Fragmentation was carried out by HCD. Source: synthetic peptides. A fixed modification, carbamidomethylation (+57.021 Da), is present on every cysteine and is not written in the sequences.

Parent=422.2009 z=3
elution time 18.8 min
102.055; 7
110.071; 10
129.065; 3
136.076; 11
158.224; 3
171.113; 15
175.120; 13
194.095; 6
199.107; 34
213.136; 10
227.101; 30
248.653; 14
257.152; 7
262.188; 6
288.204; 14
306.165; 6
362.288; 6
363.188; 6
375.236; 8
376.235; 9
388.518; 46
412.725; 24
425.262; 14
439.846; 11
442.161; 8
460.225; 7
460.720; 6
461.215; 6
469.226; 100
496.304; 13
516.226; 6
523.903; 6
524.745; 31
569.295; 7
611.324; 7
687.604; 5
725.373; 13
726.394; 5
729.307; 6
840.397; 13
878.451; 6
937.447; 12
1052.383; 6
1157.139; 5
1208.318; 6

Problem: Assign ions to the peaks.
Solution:
y1 +R 175.120
y2 +L 288.204
y3 +H 425.262
y3++ 213.136
y4 +A 496.304
y4++ 248.653
y5 +D 611.324
y5++ 306.165
y6 +N 725.373
y6++ 363.188
y7 +D 840.397
y8 +P 937.447
y8++ 469.226
y10+++ +PE 388.518
b2 +TP 199.107
y8-H2O++ 460.225
y8-NH3++ 460.720
y9-H2O++ 524.745
a2 171.113
internal-PE 227.101
immonium E 102.055
immonium H 110.071

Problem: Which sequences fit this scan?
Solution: TPEPDNDAHLR
ID confidence: 0.99